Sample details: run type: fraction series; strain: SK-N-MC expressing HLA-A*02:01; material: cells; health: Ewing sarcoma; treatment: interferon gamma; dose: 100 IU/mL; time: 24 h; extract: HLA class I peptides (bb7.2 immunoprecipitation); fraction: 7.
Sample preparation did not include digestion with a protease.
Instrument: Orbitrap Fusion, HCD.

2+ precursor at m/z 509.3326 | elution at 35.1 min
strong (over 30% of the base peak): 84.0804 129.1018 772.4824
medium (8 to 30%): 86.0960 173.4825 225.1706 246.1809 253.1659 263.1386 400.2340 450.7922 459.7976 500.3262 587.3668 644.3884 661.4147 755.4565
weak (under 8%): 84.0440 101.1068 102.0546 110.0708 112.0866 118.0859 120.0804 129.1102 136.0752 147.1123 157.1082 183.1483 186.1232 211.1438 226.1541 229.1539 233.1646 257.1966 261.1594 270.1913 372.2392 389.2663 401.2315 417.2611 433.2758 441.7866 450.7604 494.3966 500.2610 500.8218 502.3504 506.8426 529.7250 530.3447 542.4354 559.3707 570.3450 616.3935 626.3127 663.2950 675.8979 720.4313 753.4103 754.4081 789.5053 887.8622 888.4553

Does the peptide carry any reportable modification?
No.

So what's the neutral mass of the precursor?
Evaluating 2 × (m/z − 1.00728) gives 1016.651 Da.

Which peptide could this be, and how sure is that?
RLFIGGKKV 99%

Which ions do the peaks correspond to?
imm. K-NH3 (84.08), imm. L/I (86.10), imm. K (101.11), imm. R-NH3 (112.09), y1 (118.09), imm. F (120.08), y2-NH3 (229.15), y2 (246.18), b2-NH3 (253.17), b2 (270.19), a3 (389.27), b3-NH3 (400.23), b3 (417.26), b8-H2O++ (441.79), b8++ (450.79), parent-H2O++ (500.33), parent-NH3++ (500.82), a4 (502.35), b4 (530.34), a5 (559.37), b5-NH3 (570.35), b5 (587.37), a6 (616.39), b6 (644.39), b7-NH3 (755.46), b7 (772.48)

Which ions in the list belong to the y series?
y1 and y2.

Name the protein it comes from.
Ceramide glucosyltransferase (UGCG, Q16739), residues 111 to 119.

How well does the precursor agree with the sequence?
Theoretical m/z = 509.3320, thus error = +1.1 ppm.